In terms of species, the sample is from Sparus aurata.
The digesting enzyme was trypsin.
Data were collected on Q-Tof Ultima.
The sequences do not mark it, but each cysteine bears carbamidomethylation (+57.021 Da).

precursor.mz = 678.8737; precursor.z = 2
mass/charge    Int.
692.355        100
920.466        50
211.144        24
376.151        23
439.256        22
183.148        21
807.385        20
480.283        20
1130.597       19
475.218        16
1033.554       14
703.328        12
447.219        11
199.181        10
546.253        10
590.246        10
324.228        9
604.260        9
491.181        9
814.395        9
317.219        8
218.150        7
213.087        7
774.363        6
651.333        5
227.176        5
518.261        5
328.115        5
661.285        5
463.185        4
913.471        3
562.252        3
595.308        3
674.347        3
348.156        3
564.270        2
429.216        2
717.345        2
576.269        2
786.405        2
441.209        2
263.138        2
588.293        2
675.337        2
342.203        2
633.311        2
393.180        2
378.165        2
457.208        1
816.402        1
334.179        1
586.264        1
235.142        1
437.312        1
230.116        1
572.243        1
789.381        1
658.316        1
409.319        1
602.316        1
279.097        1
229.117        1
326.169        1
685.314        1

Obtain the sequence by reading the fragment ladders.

Precursor at m/z 678.8737 and 2+, hence neutral mass 1355.733 Da.

y ladder, starting at 19.018 for water plus a proton, read from the C-terminus:
y2 218.150: +199.132 = a gap (could be A + K, in either order)
y3 317.219: +99.069 = V
y4 480.283: +163.064 = Y
y5 595.308: +115.025 = D
y6 692.355: +97.047 = P
y7 807.385: +115.030 = D
y8 920.466: +113.081 = L/I
y9 1033.554: +113.088 = L/I
y10 1130.597: +97.043 = P
Subtracting the last y ion from MH+: 226.14 = a gap that this step does not resolve

b ions read from the N-terminal end; the starting point is a proton (1.007):
b2 227.176: +226.169 = perhaps L/I + L/I
b3 324.228: +97.052 = P
b4 437.312: +113.084 = L/I

Putting the steps together: {226.169}PLLDPDYV{199.132}. This is not a full sequence. L is written for L/I.

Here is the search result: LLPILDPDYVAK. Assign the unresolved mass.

226.169 = LL (calculated 226.168)
199.132 = AK (calculated 199.132)
Its calculated mass is 1355.770 Da, and the precursor gives 1355.733.

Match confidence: secure
Peak labels: internal-LP-CO 183.148, a2 199.181, internal-LP 211.144, internal-DP 213.087, y2 218.150, b2 227.176, internal-LD 229.117, internal-YV-CO 235.142, internal-YV 263.138, internal-DY 279.097, y3 317.219, b3 324.228, internal-LDP 326.169, internal-DPD 328.115, internal-ILD 342.203, internal-PDY 376.151, internal-DYV 378.165, a4 409.319, b4 437.312, internal-PILD 439.256, internal-PDYV 475.218, y4 480.283, internal-PDYVA 546.253, y5 595.308, internal-PILDPD 651.333, y6-H2O 674.347, y6-NH3 675.337, y6 692.355, y7-H2O 789.381, y7 807.385, y8 920.466, y9 1033.554, y10 1130.597